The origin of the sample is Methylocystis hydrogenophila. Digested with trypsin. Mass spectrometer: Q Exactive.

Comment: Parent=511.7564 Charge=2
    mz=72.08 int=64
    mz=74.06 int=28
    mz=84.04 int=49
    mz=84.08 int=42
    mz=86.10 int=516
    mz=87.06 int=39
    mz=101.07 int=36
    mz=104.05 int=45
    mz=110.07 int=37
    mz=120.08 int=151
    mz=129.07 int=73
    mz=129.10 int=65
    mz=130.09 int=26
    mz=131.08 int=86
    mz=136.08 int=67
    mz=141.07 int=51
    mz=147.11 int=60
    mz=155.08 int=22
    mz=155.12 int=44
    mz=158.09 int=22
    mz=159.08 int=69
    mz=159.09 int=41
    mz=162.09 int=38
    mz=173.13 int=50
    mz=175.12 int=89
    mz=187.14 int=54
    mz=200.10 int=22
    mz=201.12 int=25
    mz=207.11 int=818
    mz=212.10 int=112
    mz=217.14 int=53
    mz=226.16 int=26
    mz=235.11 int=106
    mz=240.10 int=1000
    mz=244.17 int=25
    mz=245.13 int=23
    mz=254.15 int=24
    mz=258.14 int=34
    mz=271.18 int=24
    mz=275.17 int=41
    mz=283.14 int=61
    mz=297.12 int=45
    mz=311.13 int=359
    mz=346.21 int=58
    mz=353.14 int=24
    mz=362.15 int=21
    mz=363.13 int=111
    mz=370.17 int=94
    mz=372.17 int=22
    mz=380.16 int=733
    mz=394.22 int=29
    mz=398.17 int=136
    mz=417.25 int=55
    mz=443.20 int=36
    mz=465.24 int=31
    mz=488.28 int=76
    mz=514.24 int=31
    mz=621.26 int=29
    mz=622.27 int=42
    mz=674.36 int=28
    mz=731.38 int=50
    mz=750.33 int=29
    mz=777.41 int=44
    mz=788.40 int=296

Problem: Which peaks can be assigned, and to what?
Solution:
147.11	y1
275.17	y2
346.21	y3
417.25	y4
488.28	y5
674.36	y6
731.38	y7
788.40	y8
235.11	b2
129.10	y1-H2O
130.09	y1-NH3
258.14	y2-NH3
207.11	a2
372.17	int(GGWA)
84.04	immonium Q-NH3
84.08	immonium K-NH3
101.07	immonium Q
120.08	immonium F
159.09	immonium W

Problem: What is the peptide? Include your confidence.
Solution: SFGGWAAAQK
Assignment confidence: 99%

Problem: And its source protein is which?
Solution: Sulfate ABC transporter substrate-binding protein (F7D13_13500, A0ABX6EKU1, Methylocystis rosea), residues 317 to 326; the same sequence is also encoded elsewhere (other genes: 1).

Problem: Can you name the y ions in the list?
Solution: y1, y2, y3, y4, y5, y6, y7 and y8.